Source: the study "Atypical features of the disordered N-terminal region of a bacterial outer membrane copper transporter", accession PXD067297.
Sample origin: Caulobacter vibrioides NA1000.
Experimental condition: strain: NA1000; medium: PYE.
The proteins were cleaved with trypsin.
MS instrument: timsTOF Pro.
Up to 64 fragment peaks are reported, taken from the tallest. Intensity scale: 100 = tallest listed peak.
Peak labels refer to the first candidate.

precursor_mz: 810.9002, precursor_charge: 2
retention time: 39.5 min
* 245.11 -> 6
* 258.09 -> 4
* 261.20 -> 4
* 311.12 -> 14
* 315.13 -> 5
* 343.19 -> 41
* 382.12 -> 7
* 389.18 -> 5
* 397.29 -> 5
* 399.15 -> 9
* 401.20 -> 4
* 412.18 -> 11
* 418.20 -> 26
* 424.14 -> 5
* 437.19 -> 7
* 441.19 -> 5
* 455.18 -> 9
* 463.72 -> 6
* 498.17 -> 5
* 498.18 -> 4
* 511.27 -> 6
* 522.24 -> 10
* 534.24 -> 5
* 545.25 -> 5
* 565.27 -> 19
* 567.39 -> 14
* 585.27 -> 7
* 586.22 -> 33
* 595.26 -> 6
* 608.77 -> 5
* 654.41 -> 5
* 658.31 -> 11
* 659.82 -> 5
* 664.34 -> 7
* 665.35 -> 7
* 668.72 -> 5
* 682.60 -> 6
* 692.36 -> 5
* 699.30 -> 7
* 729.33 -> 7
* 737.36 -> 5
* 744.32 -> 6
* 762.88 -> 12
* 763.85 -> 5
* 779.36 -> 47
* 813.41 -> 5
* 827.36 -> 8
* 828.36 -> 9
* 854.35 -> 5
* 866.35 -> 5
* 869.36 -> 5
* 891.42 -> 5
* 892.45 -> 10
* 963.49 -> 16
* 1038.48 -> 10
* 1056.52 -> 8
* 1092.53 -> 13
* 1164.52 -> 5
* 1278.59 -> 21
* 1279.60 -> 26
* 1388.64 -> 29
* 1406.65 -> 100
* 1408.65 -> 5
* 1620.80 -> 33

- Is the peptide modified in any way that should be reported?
  Yes. Modification(s): deamidation on N4.

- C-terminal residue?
  That is arginine (R).

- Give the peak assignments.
  1406.65 y13, 779.36 y7, 343.19 b3, 1388.64 y13-H2O, 418.20 y4, 1279.60 y12 iso1, 1278.59 y12, 565.27 y5, 963.49 y9, 1092.53 y10, 658.31 b6, 892.45 y8, 1056.52 b10, 664.34 y6, 729.33 b7, 315.13 internal QN(deam)A, 441.19 b4-NH3

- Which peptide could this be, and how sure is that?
  TLQN(deam)AEAIDVFGEGR (good, 95%)